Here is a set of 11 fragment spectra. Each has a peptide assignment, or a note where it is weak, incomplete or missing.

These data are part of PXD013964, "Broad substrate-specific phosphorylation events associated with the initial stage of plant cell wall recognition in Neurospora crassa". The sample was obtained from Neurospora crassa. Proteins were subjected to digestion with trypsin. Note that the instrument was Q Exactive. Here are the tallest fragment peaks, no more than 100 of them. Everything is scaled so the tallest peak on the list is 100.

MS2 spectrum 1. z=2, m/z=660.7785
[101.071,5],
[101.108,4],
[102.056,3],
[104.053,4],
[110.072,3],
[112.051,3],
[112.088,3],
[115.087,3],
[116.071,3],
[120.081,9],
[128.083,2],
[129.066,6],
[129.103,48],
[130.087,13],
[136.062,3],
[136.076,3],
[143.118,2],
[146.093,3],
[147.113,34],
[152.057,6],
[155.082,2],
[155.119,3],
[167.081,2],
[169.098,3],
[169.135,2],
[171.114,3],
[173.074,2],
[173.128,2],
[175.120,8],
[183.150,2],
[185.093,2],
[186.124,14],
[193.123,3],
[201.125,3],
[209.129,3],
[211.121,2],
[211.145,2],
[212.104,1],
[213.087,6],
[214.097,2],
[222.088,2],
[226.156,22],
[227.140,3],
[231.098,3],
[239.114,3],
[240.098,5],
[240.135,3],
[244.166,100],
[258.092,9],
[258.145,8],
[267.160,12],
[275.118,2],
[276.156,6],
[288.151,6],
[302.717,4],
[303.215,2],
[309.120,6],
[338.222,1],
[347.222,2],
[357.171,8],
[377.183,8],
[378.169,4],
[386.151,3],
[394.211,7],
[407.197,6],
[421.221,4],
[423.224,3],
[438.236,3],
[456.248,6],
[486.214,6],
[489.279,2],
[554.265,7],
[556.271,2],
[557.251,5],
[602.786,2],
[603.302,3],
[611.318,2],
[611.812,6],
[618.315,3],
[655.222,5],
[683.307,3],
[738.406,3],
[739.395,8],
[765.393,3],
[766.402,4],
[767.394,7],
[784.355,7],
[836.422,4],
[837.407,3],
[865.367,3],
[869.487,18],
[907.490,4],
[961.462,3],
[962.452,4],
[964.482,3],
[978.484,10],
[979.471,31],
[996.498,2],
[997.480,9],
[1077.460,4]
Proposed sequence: QQS(ph)ITEFMEK (99%)
Fragment matches: a1 (101.071); imm. K (101.108); imm. E (102.056); imm. M (104.053); imm. F (120.081); y1-18 (129.103); y1-17 (130.087); y1 (147.113); b2-18 (239.114); b2-17 (240.098); y2-18 (258.145); y2 (276.156); y3 (407.197); y4 (554.265); y5 (683.307); y6 (784.355)

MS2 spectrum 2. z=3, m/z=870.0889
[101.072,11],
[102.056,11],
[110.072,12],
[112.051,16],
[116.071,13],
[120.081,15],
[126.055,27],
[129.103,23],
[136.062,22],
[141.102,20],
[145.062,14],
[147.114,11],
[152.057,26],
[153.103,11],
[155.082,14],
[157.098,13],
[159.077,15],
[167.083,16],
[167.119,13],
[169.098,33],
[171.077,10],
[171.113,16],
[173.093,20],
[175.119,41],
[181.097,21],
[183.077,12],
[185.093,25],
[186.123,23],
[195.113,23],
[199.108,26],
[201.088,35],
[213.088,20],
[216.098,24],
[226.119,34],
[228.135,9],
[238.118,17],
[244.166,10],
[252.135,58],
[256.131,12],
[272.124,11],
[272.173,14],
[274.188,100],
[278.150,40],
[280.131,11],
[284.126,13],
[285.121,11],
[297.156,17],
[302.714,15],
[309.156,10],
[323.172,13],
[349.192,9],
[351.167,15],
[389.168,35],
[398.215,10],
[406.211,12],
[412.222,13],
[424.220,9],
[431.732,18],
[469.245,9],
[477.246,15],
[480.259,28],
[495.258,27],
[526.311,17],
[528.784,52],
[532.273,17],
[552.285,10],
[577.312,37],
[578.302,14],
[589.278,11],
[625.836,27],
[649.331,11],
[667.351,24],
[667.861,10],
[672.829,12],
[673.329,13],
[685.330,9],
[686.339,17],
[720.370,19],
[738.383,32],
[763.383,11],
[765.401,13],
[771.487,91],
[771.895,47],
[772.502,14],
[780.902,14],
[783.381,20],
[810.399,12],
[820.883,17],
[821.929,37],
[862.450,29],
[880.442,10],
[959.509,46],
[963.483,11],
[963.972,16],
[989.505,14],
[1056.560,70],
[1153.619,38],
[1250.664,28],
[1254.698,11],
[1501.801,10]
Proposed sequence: EAAPAGPTATAAPAT(ph)PPPPPPAHADVR (98%)
Fragment matches: a1 (102.056); imm. H (110.072); a2 (173.093); y1 (175.119); b2-18 (183.077); y3(2+) (195.113); b2 (201.088); internal-PAG (226.119); internal-GPT-18 (238.118); internal-GPT (256.131); b3 (272.124); y2 (274.188); internal-APAG (297.156); internal-PAGP (323.172); b4-18 (351.167); internal-PAGPT (424.220); y8(2+) (431.732); y9(2+) (480.259); internal-PAGPTA (495.258); y10(2+) (528.784); y11(2+) (577.312); internal-PPAHAD (589.278); y12(2+) (625.836); y13-98(2+) (667.351); y7 (765.401); y8 (862.450); y9 (959.509); y10 (1056.560); y11 (1153.619); y12 (1250.664); y15-98 (1501.801)

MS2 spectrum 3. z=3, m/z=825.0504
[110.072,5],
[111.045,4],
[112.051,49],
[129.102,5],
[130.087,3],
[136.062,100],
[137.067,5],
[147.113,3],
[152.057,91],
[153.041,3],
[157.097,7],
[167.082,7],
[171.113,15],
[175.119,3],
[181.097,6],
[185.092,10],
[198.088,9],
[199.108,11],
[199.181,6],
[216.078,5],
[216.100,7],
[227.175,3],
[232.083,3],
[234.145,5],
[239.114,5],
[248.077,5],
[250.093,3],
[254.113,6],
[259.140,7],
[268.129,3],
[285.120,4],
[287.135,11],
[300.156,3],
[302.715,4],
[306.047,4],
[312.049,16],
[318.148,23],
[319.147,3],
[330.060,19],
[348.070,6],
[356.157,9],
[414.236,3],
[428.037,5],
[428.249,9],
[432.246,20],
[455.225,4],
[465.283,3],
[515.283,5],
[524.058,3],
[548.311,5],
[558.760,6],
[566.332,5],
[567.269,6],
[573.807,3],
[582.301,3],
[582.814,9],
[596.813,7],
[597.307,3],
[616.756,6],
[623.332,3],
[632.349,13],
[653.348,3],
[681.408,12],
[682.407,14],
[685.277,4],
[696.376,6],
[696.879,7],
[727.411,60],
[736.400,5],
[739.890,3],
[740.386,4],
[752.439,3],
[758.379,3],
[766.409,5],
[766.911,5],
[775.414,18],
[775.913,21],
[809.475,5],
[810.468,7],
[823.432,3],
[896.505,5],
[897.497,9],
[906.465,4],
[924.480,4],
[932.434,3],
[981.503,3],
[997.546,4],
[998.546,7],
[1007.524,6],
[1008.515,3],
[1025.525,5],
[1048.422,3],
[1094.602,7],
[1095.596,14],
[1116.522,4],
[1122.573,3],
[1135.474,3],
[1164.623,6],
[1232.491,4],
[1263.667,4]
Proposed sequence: LITHTSTSTTPTPSSSSSST(ph)PTSK (60%) / LITHTSTSTTPTPSSSS(ph)SSTPTSK (10%) / LITHTSTSTTPTPSSSSS(ph)STPTSK (5%) / LITHTSTSTTPTPSSS(ph)SSSTPTSK (5%) / something else (20%)
Fragment matches, taking the likeliest candidate: imm. H (110.072); y1-18 (129.102); y1-17 (130.087); y1 (147.113); a2 (199.181); b2 (227.175); y2 (234.145); y4-18 (414.236); y4 (432.246); b4 (465.283); y5-98 (515.283); b5 (566.332); y12(2+) (616.756); b7-18 (736.400); b8-18 (823.432); b9-18 (924.480); b10-18 (1025.525); y10 (1048.422); b11-18 (1122.573)

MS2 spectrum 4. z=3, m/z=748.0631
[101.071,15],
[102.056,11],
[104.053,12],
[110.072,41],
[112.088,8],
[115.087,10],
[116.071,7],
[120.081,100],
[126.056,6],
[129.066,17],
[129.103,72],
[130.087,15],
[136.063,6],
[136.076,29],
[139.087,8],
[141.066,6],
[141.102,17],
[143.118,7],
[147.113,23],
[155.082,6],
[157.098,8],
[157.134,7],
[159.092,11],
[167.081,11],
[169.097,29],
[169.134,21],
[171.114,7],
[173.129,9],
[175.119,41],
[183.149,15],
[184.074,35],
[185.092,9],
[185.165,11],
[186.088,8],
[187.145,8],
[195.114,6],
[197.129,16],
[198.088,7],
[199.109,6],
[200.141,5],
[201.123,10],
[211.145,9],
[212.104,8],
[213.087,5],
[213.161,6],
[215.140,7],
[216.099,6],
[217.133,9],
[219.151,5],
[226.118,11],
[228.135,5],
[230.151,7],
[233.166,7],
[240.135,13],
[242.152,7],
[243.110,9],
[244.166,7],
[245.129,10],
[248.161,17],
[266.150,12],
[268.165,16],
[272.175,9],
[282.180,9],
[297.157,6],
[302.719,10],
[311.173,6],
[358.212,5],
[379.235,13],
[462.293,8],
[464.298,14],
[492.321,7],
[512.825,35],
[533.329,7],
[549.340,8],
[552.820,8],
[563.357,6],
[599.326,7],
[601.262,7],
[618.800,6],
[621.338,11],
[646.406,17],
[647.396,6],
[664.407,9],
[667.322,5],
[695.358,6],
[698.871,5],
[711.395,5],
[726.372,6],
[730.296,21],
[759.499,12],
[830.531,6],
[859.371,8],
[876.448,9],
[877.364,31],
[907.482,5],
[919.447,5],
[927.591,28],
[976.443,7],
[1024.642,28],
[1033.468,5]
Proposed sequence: NGDKADEFVGANPPALLATITK (99%)
Fragment matches: imm. E (102.056); y2-17(2+) (116.071); imm. F (120.081); y1-18 (129.103); y1-17 (130.087); y1 (147.113); internal-VGA (228.135); y2-18 (230.151); internal-GAN (243.110); y2 (248.161); internal-PPA (266.150); internal-PAL (282.180); internal-PPAL (379.235); y4 (462.293); y9(2+) (464.298); internal-PPALL (492.321); y10(2+) (512.825); y5 (533.329); internal-PPALLA (563.357); b6 (601.262); y6 (646.406); b7 (730.296); y7 (759.499); y8 (830.531); b8-18 (859.371); b8 (877.364); y9 (927.591); b9 (976.443); y10 (1024.642); b10 (1033.468)

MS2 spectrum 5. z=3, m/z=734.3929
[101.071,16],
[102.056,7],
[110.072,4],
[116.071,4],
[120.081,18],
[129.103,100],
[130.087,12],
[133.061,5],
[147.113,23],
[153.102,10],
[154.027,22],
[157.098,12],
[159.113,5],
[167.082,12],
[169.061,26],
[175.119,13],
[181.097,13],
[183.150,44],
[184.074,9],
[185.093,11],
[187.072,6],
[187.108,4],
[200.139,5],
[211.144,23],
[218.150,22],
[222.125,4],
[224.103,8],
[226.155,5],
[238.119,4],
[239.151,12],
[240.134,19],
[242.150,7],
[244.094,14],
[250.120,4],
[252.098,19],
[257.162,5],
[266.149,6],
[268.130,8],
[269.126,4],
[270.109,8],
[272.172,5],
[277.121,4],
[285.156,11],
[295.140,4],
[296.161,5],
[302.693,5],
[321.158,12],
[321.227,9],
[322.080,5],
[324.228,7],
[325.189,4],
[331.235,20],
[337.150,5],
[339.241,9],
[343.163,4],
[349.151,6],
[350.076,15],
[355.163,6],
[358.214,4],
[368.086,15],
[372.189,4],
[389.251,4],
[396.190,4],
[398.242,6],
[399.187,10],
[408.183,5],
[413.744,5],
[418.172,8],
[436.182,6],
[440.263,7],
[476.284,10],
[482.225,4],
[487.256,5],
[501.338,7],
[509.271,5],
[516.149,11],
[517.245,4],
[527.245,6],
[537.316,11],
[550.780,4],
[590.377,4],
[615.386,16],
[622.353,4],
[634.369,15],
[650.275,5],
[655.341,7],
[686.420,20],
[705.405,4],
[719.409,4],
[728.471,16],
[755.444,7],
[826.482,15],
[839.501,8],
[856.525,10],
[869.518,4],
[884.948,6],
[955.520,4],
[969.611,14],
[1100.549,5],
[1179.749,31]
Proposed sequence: EGT(ph)PSVDQKPILQLNGILAK (95%)
Fragment matches: imm. Q (101.071); a1 (102.056); y1-18 (129.103); y1-17 (130.087); y1 (147.113); b2-18 (169.061); b2 (187.072); y2-18 (200.139); y2 (218.150); b3-98 (270.109); internal-LNG (285.156); internal-PIL (324.228); y3 (331.235); internal-KPI (339.241); internal-VDQ (343.163); b3-18 (350.076); b3 (368.086); internal-DQK (372.189); internal-LNGI (398.242); internal-PSVD (399.187); y5 (501.338); internal-PSVDQ (527.245); y11(2+) (590.377); y6 (615.386); internal-PSVDQK (655.341); y7 (728.471); y8-17 (839.501); y8 (856.525); y9 (969.611); y11 (1179.749)

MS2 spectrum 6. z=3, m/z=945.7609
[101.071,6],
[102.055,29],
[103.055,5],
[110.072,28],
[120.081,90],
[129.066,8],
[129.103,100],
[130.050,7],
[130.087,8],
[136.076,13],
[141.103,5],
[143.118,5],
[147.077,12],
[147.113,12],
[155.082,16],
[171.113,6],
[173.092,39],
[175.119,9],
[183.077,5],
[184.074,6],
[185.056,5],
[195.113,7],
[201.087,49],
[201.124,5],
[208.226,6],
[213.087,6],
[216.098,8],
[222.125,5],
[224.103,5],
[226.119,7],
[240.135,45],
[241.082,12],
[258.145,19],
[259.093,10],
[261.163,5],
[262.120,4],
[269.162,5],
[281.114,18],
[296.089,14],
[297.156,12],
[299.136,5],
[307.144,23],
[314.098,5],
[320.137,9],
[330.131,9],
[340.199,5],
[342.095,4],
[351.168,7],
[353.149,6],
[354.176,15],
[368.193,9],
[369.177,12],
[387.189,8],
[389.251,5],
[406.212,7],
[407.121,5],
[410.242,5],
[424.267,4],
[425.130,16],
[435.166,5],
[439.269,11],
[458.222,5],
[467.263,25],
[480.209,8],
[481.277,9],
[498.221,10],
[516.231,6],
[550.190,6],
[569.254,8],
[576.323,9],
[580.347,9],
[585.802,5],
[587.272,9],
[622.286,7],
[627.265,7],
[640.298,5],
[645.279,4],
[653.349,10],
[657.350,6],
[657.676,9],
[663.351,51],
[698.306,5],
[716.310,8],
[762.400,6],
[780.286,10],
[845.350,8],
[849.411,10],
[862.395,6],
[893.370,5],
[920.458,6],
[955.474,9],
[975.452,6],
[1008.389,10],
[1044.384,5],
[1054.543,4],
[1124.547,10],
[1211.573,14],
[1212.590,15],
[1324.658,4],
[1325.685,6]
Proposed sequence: (ac)-S(ph)AHDDTELDKFELGTVSESYTQIK (95%)
Fragment matches: imm. Q (101.071); imm. E (102.055); imm. H (110.072); imm. F (120.081); y1-18 (129.103); y1-17 (130.087); imm. Y (136.076); y1 (147.113); b2-98 (183.077); internal-GTV-18 (240.135); internal-GTV (258.145); b3-98 (320.137); b4-98 (435.166); internal-SYTQ (480.209); b5-98 (550.190); y12(2+) (663.351); b7-98 (780.286); b8-98 (893.370); y8 (955.474); b9-98 (1008.389); y9 (1054.543); y12 (1325.685)

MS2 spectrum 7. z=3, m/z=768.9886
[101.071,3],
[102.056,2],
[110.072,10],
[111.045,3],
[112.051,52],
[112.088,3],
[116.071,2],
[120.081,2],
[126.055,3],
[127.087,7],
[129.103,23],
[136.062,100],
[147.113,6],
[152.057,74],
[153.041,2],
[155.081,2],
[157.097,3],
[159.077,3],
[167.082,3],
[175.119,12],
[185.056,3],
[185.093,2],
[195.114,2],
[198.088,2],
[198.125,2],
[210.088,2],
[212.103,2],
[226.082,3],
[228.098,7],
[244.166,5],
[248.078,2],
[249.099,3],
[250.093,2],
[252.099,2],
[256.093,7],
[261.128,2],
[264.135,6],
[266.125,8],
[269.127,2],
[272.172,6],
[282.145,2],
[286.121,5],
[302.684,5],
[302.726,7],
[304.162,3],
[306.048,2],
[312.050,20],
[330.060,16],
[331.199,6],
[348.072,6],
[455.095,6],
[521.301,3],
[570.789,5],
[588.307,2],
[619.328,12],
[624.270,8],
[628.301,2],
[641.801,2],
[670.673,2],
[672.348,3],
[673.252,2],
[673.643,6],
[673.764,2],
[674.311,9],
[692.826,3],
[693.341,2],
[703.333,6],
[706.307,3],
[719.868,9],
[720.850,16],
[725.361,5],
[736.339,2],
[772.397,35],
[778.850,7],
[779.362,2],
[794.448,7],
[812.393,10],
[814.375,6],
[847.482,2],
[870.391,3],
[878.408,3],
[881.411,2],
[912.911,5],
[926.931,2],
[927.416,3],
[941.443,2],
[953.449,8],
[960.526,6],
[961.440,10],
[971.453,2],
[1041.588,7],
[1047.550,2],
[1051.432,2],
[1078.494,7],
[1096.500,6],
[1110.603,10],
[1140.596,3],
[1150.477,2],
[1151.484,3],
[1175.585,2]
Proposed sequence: MGPPS(ph)QAGDEDRPDPSPTNTR (90%)
Fragment matches: imm. Q (101.071); imm. E (102.056); imm. R-17 (112.088); y1 (175.119); b3 (286.121); y10(2+) (570.789); y5 (588.307); y11(2+) (628.301); y12(2+) (692.826); y19(3+) (706.307); precursor-98(3+) (736.339); y7 (772.397); y14(2+) (778.850); y15(2+) (814.375); y8-17 (870.391); y16(2+) (878.408); y17-98(2+) (912.911); y18-98(2+) (961.440); y10 (1140.596)

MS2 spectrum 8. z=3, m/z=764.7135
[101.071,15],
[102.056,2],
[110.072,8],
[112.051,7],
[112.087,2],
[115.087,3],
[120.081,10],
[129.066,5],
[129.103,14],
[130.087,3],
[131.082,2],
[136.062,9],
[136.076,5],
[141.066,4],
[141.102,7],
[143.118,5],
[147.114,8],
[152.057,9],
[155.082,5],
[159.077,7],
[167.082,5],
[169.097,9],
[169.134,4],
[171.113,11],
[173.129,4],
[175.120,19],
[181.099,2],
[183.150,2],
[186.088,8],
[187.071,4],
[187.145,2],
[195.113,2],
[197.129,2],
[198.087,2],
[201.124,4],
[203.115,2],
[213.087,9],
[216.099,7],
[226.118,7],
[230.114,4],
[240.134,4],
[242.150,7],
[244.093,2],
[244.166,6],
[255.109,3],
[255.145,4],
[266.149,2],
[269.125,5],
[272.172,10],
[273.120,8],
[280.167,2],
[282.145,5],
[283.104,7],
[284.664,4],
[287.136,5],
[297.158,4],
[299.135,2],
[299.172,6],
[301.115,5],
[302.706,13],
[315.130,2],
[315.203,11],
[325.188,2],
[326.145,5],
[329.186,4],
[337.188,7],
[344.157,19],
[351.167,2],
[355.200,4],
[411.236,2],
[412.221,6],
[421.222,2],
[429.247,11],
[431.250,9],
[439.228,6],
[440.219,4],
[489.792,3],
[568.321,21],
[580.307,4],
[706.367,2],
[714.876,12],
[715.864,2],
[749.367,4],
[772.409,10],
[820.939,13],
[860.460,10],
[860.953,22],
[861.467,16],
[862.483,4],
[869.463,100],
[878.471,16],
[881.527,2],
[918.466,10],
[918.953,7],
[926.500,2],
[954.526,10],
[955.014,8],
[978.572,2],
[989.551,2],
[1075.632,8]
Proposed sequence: ASQGLPPGSRGS(ph)QAGPPVPQAPR (80%) / ASQGLPPGS(ph)RGSQAGPPVPQAPR (20%)
Fragment matches, taking the likeliest candidate: imm. Q (101.071); imm. R-17 (112.087); a2 (131.082); b2-18 (141.066); b2 (159.077); y1 (175.120); internal-AGP (226.118); internal-SQG-18 (255.109); y2-17 (255.145); b3-18 (269.125); y2 (272.172); internal-SQG (273.120); y5(2+) (284.664); b3 (287.136); internal-PQA (297.158); internal-QGL (299.172); internal-VPQ (325.188); b4-18 (326.145); b4 (344.157); y8(2+) (431.250); b5-18 (439.228); b5-17 (440.219); y5 (568.321); b16-98(2+) (715.864); y14(2+) (749.367); y16-98(2+) (772.409); y17-98(2+) (820.939); y18-98(2+) (869.463); y20-98(2+) (954.526); y10 (989.551)

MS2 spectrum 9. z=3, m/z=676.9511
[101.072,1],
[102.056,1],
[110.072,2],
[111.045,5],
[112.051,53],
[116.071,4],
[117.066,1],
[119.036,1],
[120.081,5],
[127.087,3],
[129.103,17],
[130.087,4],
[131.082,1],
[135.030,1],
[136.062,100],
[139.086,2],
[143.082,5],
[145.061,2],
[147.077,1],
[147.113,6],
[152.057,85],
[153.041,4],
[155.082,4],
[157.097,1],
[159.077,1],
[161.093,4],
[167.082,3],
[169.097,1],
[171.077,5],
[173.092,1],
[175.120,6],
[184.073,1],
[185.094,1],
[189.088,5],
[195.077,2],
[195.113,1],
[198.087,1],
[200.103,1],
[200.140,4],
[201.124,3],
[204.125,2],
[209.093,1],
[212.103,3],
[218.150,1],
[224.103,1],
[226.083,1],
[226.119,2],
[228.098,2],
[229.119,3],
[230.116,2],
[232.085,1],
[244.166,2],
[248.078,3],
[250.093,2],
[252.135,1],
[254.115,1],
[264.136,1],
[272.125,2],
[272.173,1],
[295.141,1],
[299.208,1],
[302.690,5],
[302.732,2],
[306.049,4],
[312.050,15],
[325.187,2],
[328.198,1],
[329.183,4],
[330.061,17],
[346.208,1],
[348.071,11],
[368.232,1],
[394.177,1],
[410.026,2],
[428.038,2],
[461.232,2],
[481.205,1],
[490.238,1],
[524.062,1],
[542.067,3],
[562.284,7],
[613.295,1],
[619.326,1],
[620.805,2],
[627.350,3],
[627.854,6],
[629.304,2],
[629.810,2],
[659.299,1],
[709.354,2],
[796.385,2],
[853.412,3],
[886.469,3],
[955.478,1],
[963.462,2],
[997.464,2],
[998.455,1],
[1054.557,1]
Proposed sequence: STTTGSTSGT(ph)AGSGSFTDQAK (25%) / STTTGS(ph)TSGTAGSGSFTDQAK (15%) / STTTGSTS(ph)GTAGSGSFTDQAK (10%) / STTTGST(ph)SGTAGSGSFTDQAK (10%) / something else (40%)
Fragment matches, taking the likeliest candidate: imm. Q (101.072); imm. F (120.081); y1-18 (129.103); y1-17 (130.087); y1 (147.113); a2 (161.093); b2-18 (171.077); b2 (189.088); y2-18 (200.140); y2-17 (201.124); y2 (218.150); b3-18 (272.125); y3-18 (328.198); y3-17 (329.183); y3 (346.208); y4 (461.232); y5 (562.284); y6 (709.354); y7 (796.385); y8 (853.412); y10 (997.464)

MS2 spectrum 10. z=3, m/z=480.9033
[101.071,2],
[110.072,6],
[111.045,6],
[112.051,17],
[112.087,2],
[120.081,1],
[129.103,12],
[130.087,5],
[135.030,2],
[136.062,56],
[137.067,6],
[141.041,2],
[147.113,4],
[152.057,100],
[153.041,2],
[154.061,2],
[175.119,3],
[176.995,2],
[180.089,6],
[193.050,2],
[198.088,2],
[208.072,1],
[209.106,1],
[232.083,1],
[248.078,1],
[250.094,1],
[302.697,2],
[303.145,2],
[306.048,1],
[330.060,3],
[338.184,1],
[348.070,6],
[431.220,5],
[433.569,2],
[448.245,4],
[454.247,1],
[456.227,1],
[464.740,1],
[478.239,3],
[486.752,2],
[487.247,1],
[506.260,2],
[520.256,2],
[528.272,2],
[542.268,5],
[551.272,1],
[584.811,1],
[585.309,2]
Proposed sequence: RTSQDRT(ph)QQLK (40%) / RTS(ph)QDRTQQLK (25%) / RT(ph)SQDRTQQLK (25%)
Fragment matches, taking the likeliest candidate: imm. Q (101.071); imm. R-17 (112.087); y1-18 (129.103); y1-17 (130.087); y1 (147.113); precursor-98(3+) (448.245); b4-17 (456.227); b8-98(2+) (478.239); b9-98(2+) (542.268)

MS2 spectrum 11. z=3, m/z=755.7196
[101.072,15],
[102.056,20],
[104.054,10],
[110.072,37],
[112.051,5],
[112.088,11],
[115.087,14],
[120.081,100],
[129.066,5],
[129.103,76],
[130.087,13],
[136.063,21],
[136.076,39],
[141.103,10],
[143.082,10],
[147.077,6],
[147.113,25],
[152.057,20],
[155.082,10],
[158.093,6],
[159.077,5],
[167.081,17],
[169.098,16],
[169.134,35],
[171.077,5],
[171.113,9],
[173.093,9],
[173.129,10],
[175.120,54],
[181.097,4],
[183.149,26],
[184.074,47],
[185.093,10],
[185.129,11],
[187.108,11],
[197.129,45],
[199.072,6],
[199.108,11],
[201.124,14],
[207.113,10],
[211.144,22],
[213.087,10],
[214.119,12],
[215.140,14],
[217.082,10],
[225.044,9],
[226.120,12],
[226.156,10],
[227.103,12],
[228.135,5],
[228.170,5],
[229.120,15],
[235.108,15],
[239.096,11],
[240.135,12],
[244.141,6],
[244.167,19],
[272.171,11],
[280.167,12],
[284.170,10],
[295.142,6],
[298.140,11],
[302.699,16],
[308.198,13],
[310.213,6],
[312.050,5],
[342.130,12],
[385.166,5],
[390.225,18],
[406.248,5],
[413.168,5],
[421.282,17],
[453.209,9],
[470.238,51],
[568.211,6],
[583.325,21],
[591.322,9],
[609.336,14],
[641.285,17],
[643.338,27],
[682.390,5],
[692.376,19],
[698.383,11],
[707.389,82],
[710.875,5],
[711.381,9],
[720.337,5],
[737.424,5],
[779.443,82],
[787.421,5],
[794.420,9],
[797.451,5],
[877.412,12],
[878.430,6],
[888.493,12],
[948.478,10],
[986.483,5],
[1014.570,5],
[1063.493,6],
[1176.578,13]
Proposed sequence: LPPLPADEDLDVLPVLPES(ph)R (99%)
Fragment matches: imm. E (102.056); imm. R-17 (112.088); y1-17 (158.093); y1 (175.120); a2 (183.149); b2 (211.144); y2-98 (244.141); b3 (308.198); internal-VLP (310.213); y7-98(2+) (390.225); internal-PADE (413.168); b4 (421.282); y4-98 (470.238); y4 (568.211); y5-98 (583.325); y6-98 (682.390); y7-98 (779.443); y7 (877.412); b9 (948.478); b11 (1176.578)